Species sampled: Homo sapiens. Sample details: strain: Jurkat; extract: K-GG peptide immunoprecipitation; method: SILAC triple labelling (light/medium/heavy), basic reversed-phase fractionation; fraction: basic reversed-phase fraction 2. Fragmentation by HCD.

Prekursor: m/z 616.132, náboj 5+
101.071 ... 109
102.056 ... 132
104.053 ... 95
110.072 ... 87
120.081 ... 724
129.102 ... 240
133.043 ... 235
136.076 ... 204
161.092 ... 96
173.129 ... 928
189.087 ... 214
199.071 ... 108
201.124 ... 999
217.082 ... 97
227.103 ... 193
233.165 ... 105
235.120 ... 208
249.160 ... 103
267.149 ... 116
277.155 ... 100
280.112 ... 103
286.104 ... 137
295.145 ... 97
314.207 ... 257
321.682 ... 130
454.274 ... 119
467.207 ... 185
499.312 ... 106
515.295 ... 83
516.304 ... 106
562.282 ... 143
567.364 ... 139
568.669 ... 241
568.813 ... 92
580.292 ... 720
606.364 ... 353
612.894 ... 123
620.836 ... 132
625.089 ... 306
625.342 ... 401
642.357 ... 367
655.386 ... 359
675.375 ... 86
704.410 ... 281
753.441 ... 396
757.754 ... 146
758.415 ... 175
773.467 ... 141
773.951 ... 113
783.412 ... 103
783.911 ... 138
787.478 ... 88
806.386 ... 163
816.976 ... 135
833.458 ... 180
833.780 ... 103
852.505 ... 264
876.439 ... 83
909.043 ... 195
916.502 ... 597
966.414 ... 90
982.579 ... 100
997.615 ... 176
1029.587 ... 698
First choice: HPTMLPEC[Carbamidomethyl]FFLGADHVVKPLGIKLSRN, fairly high
Mods: carbamidomethylation on C8
Molecular formula: C140H222N38O36S2
Calculated monoisotopic mass: 3075.6150 Da
Matched intensity: 37%
Bonds covered: 11 of 26
Source protein: E3 ubiquitin-protein ligase FANCL (FANCL, Q9NW38)
Location: 244-270
Species: Homo sapiens
Precursor neutral mass: 3075.624 Da
Residues the ladder does not order: H1-P2, T3-M4, P6-E7, G12-V16, V17-K18, P19-L20, G21-N27
Matched peaks: 102.056 is E immonium; 104.053 is M immonium; 110.072 is H immonium; 120.081 is F immonium; 133.043 is C(cam) immonium; 235.120 is b2; 467.207 is b4; 499.312 is y9²⁺; 562.282 is b5-H2O; 568.669 is y16³⁺; 580.292 is b5; 606.364 is y17³⁺; 612.894 is y11²⁺; 655.386 is y18³⁺; 704.410 is y19³⁺; 757.754 is y20³⁺; 787.478 is y7; 806.386 is b7; 852.505 is y16²⁺; 909.043 is y17²⁺; 966.414 is b8; 982.579 is y18²⁺; 997.615 is y9